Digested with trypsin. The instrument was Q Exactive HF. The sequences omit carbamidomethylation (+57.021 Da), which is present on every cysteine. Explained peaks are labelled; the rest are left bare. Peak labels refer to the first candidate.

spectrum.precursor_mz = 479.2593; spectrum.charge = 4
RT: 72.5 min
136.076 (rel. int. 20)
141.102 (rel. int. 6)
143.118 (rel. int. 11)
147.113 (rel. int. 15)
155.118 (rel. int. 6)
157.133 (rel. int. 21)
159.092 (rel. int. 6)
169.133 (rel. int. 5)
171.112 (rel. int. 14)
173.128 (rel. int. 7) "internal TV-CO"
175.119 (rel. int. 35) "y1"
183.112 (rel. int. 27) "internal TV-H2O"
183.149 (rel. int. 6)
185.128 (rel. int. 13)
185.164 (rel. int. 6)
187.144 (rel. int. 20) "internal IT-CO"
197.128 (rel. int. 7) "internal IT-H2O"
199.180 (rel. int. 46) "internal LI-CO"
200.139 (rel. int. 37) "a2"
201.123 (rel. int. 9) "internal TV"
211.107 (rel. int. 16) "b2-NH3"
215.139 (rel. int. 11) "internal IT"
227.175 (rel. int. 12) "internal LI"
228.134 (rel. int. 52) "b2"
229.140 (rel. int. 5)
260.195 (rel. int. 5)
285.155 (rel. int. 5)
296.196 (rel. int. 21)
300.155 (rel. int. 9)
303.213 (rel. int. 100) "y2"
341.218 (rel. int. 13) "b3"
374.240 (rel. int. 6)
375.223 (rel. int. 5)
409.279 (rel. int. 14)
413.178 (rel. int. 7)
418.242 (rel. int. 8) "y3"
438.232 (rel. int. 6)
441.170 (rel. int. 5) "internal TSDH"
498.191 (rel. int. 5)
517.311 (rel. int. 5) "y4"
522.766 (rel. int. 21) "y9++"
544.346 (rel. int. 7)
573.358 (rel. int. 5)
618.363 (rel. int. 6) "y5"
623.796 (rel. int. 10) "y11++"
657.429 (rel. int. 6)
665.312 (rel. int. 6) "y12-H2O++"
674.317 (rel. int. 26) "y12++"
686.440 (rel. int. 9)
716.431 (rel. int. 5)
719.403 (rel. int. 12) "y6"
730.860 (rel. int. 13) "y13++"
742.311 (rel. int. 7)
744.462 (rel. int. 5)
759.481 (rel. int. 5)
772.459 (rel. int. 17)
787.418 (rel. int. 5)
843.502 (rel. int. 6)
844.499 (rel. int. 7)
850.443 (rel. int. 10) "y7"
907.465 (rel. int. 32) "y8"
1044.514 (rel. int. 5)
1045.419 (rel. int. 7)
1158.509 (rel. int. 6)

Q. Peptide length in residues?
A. 17 amino acid residues.

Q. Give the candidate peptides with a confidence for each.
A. LNLIITSDHGMTTVDKR
Assignment confidence: 99%
Competing matches: none close

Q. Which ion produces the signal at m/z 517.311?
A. m/z 517.311 represents y4, namely the last 4 residues (VDKR), charge 1+.

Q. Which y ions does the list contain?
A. y1, y2, y3, y4, y5, y6, y7, y8, y9, y11, y12 and y13.

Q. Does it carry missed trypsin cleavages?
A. The count is 1, after K16.